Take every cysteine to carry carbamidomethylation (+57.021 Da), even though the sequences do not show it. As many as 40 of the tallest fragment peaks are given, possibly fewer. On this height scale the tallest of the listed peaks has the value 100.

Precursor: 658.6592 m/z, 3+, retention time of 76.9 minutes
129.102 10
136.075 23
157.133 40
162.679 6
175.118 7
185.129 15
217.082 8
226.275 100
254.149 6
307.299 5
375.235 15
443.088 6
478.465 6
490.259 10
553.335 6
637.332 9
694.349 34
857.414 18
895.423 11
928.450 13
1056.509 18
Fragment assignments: 136.075 Imm-Y | 157.133 a2 | 175.118 y1 | 185.129 b2 | 217.082 int. SE | 254.149 b3-H2O | 375.235 y3 | 490.259 y4 | 637.332 y5 | 694.349 y6 | 857.414 y7 | 895.423 y16^2 | 928.450 y8 | 1056.509 y10
Leading candidate: ALSELKEM(ox)GAAYGFDLSR, 99%
Modified residues: oxidation on M8
Molecular formula: C86H136N22O29S
Bonds covered: 9 of 17
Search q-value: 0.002
Stretches of unproven order: A1-L2, S3-M8, G9-A10, L16-S17

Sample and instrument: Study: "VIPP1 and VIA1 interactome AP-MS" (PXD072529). Species listed for the study: Synechocystis sp. PCC 6803 and Chlamydomonas reinhardtii. Sample conditions: extract: co-immunoprecipitation eluate, in-gel trypsin digest. The digesting enzyme was trypsin. The method of fragmentation was HCD.